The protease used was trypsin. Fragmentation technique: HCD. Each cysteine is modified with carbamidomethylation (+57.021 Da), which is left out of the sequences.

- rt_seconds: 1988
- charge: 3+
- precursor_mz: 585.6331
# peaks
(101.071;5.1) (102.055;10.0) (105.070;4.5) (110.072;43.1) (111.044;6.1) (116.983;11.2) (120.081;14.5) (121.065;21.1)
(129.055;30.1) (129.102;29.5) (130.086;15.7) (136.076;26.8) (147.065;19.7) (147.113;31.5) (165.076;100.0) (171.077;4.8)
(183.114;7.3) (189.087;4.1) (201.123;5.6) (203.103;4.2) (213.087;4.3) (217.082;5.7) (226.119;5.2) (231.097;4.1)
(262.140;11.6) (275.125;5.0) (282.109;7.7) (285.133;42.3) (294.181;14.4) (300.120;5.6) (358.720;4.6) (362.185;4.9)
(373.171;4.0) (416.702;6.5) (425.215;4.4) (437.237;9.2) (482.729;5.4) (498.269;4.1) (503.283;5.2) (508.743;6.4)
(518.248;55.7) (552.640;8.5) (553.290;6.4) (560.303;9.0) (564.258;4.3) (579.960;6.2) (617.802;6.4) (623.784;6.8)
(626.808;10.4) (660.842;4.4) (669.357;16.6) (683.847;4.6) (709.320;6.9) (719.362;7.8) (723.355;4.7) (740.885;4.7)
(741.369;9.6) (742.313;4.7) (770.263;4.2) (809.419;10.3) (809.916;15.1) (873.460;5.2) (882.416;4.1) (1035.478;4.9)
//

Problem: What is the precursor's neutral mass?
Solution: 1753.877 Da, i.e. (m/z − 1.00728) × 3.

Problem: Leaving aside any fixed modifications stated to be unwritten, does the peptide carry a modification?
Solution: No.

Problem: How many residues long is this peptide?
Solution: Peptide length = 14 residues.

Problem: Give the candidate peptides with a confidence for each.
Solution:
- HHRISLEYSELQDK 0.99

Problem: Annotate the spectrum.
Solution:
147.113 y(1) +K
262.140 y(2) +D
503.283 y(4) +LQ
719.362 y(6) +SE
882.416 y(7) +Y
740.885 y(12)²⁺
809.419 y(13)²⁺ +H
275.125 b(2) +HH
873.460 b(7)
437.237 b(7)²⁺
626.808 b(10)²⁺ +YSE
129.102 y(1)-H2O
130.086 y(1)-NH3
373.171 y(3)-NH3
617.802 b(10)-H2O²⁺
579.960 parent-NH3³⁺
101.071 immonium Q
102.055 immonium E
110.072 immonium H
136.076 immonium Y
809.916 y(13)²⁺ iso1

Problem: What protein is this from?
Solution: E3 ubiquitin-protein ligase BRE1B (RNF40, O75150), residues 251 to 264.